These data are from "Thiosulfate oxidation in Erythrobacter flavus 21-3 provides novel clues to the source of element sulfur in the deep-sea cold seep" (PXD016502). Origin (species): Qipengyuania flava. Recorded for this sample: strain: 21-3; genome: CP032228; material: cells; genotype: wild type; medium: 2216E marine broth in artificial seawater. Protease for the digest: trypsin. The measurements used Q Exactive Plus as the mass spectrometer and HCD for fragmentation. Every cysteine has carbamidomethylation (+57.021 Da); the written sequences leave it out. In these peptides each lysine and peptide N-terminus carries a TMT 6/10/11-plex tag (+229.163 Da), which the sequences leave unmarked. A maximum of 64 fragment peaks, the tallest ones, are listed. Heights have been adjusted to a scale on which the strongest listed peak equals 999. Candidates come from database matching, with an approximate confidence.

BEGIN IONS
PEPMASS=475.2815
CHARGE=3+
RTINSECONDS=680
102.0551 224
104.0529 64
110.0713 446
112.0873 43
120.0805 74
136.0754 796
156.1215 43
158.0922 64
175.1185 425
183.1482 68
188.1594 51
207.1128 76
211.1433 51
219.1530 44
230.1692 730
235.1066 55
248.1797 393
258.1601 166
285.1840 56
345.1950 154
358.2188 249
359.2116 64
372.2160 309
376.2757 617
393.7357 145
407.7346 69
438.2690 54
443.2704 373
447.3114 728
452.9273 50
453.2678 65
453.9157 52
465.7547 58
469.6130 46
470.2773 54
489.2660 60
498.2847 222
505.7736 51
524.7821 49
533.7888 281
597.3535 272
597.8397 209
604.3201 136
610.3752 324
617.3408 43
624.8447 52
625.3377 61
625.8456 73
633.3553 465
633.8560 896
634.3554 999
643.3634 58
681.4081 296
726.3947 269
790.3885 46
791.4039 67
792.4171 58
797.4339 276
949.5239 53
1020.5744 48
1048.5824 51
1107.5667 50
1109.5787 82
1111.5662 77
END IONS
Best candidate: ERVEAYAK
Probability: 0.99
Lower-ranked matches: none
PTMs: only the fixed ones | Precursor mass error: -0.7 ppm | Intensity explained: 44% | Bonds covered: 6 of 7 | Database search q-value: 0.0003 | Neutral mass: 1422.823 Da | Order not shown by the fragments: V3-E4
Annotation: {"102.0551": "imm. E", "112.0873": "imm. R-NH3", "136.0754": "imm. Y", "230.1692": "whole tag", "258.1601": "b(2)++", "359.2116": "b(1)", "372.2160": "b(4)++", "376.2757": "y(1)", "407.7346": "b(5)++", "447.3114": "y(2)", "489.2660": "b(6)++", "498.2847": "b(2)-NH3", "524.7821": "b(7)++", "597.3535": "b(3)-NH3", "610.3752": "y(3)", "681.4081": "y(4)", "726.3947": "b(4)-NH3", "797.4339": "b(5)-NH3"}